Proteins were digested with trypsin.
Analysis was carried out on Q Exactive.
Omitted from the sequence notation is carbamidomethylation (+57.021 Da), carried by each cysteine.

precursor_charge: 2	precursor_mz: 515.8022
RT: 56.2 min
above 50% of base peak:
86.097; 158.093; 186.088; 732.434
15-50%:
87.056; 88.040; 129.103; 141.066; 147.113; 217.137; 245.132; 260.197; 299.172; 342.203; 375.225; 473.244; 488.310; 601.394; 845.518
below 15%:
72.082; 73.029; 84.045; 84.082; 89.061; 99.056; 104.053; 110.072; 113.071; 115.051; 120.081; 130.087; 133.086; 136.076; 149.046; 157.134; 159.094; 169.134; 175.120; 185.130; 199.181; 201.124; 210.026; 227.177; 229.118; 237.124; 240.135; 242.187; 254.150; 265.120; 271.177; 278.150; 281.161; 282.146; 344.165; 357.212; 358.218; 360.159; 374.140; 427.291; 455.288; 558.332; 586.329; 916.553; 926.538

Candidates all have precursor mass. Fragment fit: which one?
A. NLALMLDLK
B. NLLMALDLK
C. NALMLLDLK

It is C, NALMLLDLK. Matched b and y ions per candidate: 7 for A, 5 for B and 10 for C.

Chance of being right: 99%
Assignments:
ion	m/z
immonium K-NH3	84.082
immonium L/I	86.097
a1	87.056
immonium D	88.040
immonium M	104.053
y1-H2O	129.103
y1-NH3	130.087
y1	147.113
internal AL-CO	157.134
a2	158.093
internal AL	185.130
b2	186.088
internal LL-CO	199.181
internal LD-CO	201.124
internal LM-CO	217.137
internal LL	227.177
internal LD	229.118
y2-H2O	242.187
internal LM	245.132
y2	260.197
a3	271.177
b3-H2O	281.161
b3-NH3	282.146
b3	299.172
internal LLD	342.203
y3-H2O	357.212
internal LML	358.218
y3	375.225
internal LLDL	455.288
internal MLLD	473.244
y4	488.310
y5	601.394
y6	732.434
y7	845.518
y8	916.553